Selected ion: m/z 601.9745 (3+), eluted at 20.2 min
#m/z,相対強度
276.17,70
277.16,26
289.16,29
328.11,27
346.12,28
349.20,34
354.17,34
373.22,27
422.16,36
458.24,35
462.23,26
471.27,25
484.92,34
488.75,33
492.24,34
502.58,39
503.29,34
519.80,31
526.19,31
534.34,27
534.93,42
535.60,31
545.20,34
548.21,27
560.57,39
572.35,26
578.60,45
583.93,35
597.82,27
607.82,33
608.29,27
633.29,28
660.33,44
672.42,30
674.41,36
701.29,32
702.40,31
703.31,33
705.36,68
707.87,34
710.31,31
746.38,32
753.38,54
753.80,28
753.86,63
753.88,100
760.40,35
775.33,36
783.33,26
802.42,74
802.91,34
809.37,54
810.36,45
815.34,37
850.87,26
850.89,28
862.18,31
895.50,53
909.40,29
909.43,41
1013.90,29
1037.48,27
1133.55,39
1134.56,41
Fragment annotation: none made
Peptide call: not identified
Measured neutral mass: 1802.902 Da

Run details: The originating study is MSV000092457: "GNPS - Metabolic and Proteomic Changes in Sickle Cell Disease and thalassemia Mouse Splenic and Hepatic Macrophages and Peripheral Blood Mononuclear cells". In terms of species, the sample is from Mus musculus. The study asks how macrophage metabolism and proteome are reprogrammed in two mouse models of beta-globin disorders: Berkeley sickle cell mice (Berk-ss) and beta-thalassemia mice (Hbbth3/+). Both are compared with background C57BL6/J mice. Spleen macrophages, liver macrophages and peripheral blood mononuclear cells were profiled by metabolomics and proteomics. Recorded for this sample: material: spleen macrophages; health: beta-thalassemia; genotype: Hbbth3/+ (heterozygous beta1/beta2 globin deletion). The proteins underwent trypsin digestion. Recorded on timsTOF Pro 2.